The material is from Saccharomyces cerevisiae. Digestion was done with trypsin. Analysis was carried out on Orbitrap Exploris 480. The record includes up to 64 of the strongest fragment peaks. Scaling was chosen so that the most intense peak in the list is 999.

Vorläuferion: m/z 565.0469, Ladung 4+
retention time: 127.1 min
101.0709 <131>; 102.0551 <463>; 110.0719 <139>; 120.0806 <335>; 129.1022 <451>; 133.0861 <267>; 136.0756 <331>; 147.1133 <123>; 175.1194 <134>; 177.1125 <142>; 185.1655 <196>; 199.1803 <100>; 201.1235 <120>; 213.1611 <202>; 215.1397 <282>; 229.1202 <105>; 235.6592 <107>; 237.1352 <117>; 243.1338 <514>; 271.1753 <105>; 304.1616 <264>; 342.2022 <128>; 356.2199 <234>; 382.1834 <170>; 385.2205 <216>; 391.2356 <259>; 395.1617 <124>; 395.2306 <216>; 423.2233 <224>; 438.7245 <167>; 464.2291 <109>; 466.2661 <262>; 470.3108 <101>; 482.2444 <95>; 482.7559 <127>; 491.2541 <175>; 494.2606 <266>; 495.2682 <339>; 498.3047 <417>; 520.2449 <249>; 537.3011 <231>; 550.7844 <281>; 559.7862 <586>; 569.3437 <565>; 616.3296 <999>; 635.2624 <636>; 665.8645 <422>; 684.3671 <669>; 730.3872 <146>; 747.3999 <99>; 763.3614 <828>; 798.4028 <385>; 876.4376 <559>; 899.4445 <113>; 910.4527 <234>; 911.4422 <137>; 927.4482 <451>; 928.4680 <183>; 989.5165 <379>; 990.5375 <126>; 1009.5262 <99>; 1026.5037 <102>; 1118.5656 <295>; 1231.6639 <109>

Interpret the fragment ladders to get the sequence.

The precursor, m/z 565.0469 with charge state 4+, has neutral mass 2256.158 Da.

y series, read from the C-terminus, starting from water plus a proton (19.018):
y1 175.1194: +156.1016 = R
y2 304.1616: +129.0422 = E
y4 520.2449: +216.0833 = possibly D + T, or E + S
y5 635.2624: +115.0175 = D
y6 763.3614: +128.0990 = K
y7 876.4376: +113.0762 = L/I
y8 989.5165: +113.0789 = L/I
y9 1118.5656: +129.0491 = E
y10 1231.6639: +113.0983 = L/I
Gap between the last y ion and the whole peptide (MH+): 1025.50 = a stretch of undetermined residues

b series, N-terminal end first, starting from the mass of a proton (1.007):
b 385.2205: +384.2132 = a stretch of undetermined residues
b 498.3047: +113.0842 = L/I
b 569.3437: +71.0390 = A
b 684.3671: +115.0234 = D
b 798.4028: +114.0357 = N
b 927.4482: +129.0454 = E
b 1026.5037: +99.0555 = V

Result: {384.2132}LADNEVLELLKD{216.0833}ER, incomplete where a mass is shown. L = Leu or Ile.

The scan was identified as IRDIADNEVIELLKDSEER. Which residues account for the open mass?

The gap of 384.2132 is IRD, calculated 384.212.
The gap of 216.0833 is SE, calculated 216.075.
Total: 2256.160 Da calculated, 2256.158 Da from the precursor.

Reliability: 99%
Peak annotations: 175.1194: y1, 304.1616: y2, 520.2449: y4, 635.2624: y5, 763.3614: y6, 382.1834: y6²⁺, 876.4376: y7, 438.7245: y7²⁺, 989.5165: y8, 495.2682: y8²⁺, 1118.5656: y9, 559.7862: y9²⁺, 1231.6639: y10, 616.3296: y10²⁺, 665.8645: y11²⁺, 730.3872: y12²⁺, 385.2205: b3, 498.3047: b4, 569.3437: b5, 684.3671: b6, 798.4028: b7, 927.4482: b8, 464.2291: b8²⁺, 1026.5037: b9, 550.7844: y9-H2O²⁺, 928.4680: y16-NH3²⁺, 470.3108: a4, 185.1655: internal-VI-CO, 201.1235: internal-DI-CO, 213.1611: internal-VI, 215.1397: internal-IE-CO, 229.1202: internal-DI, 243.1338: internal-IE, 342.2022: internal-EVI, 356.2199: internal-IEL, 102.0551: Imm-E